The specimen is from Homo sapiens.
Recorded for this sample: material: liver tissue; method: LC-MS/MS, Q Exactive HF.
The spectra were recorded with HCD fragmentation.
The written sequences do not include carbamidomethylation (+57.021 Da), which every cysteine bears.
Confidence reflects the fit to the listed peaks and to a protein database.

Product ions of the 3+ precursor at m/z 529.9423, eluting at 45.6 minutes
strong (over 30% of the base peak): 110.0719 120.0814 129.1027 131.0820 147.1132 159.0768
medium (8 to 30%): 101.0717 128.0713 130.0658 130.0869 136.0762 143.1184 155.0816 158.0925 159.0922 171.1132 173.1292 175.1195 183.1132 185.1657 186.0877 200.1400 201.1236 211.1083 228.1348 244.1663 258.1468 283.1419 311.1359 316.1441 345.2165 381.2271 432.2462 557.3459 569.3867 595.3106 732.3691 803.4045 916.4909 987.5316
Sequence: SASGLNAALAHYSPTK, 99%
Chemical formula: C69H110N20O23 | Monoisotopic mass: 1586.8053 Da | Precursor error: -0.1 ppm | Share of listed intensity explained: 65% | Backbone bonds with an ion: 9 of 15 | Protein match: Xaa-Pro aminopeptidase 2 (XPNPEP2, O43895) | Position in protein: 420-435 | Protein's organism: Homo sapiens | Neutral mass: 1586.805 Da | Order taken from the database: S1-A2, S3-A7, P14-T15
Ion assignments: 110.07 = immonium H; 129.10 = y1-H2O; 130.09 = y1-NH3; 131.08 = a2; 136.08 = immonium Y; 143.12 = internal GL-CO; 147.11 = y1; 158.09 = internal NA-CO; 159.08 = b2; 171.11 = internal GL; 186.09 = internal NA; 200.14 = internal LN-CO; 228.13 = internal LN; 258.15 = internal SGL; 345.22 = y3; 432.25 = y4; 595.31 = y5; 732.37 = y6; 803.40 = y7; 916.49 = y8; 987.53 = y9